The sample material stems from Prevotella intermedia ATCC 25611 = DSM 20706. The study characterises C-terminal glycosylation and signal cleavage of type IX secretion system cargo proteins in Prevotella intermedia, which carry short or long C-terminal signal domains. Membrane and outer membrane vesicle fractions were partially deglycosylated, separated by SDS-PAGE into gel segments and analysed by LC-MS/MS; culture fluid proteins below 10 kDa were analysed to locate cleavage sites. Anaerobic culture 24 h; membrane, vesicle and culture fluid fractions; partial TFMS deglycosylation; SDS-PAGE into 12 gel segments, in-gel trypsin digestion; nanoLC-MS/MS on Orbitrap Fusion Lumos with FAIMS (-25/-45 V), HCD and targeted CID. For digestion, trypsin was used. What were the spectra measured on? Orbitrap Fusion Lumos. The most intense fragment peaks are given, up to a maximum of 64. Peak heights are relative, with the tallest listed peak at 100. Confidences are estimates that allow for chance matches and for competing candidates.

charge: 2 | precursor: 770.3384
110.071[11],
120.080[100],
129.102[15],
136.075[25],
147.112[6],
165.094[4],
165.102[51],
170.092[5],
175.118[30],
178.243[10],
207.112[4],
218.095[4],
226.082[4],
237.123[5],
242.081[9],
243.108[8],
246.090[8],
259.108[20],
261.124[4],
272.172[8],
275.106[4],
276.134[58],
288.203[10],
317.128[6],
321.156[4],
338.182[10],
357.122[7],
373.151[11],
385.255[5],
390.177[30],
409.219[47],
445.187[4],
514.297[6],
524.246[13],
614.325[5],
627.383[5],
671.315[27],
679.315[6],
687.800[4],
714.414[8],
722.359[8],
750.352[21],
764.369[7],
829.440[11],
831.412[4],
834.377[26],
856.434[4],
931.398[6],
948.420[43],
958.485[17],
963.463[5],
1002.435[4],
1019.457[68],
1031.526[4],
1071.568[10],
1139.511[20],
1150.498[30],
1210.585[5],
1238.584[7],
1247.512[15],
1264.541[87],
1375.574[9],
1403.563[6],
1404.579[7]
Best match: FQNMANYFDAYR - 99%
Modifications: none
Precursor error: +0.6 ppm
Matched intensity: 68%
Bond coverage: 10 of 11
Observed mass: 1538.662 Da
Order not shown by the fragments: F1-Q2
Labelled peaks: 175.118 y1, 338.182 y2, 409.219 y3, 524.246 y4, 671.315 y5, 834.377 y6, 948.420 y7, 1019.457 y8, 1150.498 y9, 1264.541 y10, 276.134 b2, 390.177 b3, 321.156 y2-NH3, 931.398 y7-NH3, 1002.435 y8-NH3, 1247.512 y10-NH3, 1375.574 y11-NH3, 687.800 y11-H2O(2+), 259.108 b2-NH3, 373.151 b3-NH3, 218.095 internal-NM-CO, 243.108 internal-QN, 246.090 internal-NM, 317.128 internal-NMA, 445.187 internal-QNMA, 120.080 imm. F, 136.075 imm. Y